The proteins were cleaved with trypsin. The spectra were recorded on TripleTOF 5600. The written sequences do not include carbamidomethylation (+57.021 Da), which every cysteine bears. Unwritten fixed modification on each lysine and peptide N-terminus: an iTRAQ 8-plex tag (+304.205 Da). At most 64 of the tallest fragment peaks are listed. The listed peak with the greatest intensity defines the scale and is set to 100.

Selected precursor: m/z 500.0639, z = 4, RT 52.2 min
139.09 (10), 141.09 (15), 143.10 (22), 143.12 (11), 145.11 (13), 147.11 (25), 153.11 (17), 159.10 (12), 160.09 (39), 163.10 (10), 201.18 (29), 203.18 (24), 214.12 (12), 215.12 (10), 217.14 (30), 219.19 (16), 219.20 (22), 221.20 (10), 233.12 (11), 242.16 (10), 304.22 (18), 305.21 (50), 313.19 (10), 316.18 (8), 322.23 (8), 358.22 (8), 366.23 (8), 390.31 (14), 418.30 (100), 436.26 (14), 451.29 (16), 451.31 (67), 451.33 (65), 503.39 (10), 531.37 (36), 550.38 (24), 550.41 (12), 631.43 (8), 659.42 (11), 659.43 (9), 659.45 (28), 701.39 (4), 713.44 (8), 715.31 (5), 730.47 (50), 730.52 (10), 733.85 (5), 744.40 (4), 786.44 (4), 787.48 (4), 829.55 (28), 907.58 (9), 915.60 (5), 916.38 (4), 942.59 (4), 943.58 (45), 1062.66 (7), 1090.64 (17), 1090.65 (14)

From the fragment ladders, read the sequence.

The precursor is at m/z 500.0639, its charge is 4+, and its neutral mass is 1996.226 Da.

y ions in order from the C-terminus, measured from water plus a proton (19.018):
y1 451.31: +432.29 = K(+304.21)
y2 550.38: +99.07 = V
y(n) 907.58: +357.20 = a stretch of undetermined residues
Remaining mass between the last y ion and MH+: 1089.65 = a stretch of undetermined residues

b series (read from the N-terminus; start 1.007, a proton):
b1 418.30: +417.29 = L/I with the terminal +304.21
b2 531.37: +113.07 = L/I
b3 659.43: +128.06 = Q
b4 730.47: +71.04 = A
b5 829.55: +99.08 = V
b6 943.58: +114.03 = N
b7 1090.65: +147.07 = F

Combined: LLQAVNF[357.20 Da]VK. These steps give only the mass of each gap. Leu and Ile weigh the same, so both are written L.

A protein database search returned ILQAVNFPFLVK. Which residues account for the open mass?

Gap 357.20 -> PFL (357.205)
Total: 1996.233 Da calculated, 1996.226 Da from the precursor.

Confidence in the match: firm, 99%
Labelled peaks:
451.31  y1 +K
550.38  y2 +V
907.58  y5 +PFL
418.30  b1 +I
531.37  b2 +L
659.43  b3 +Q
730.47  b4 +A
829.55  b5 +V
943.58  b6 +N
1090.65  b7 +F
713.44  b4-NH3
503.39  a2
631.43  a3
305.21  tag ion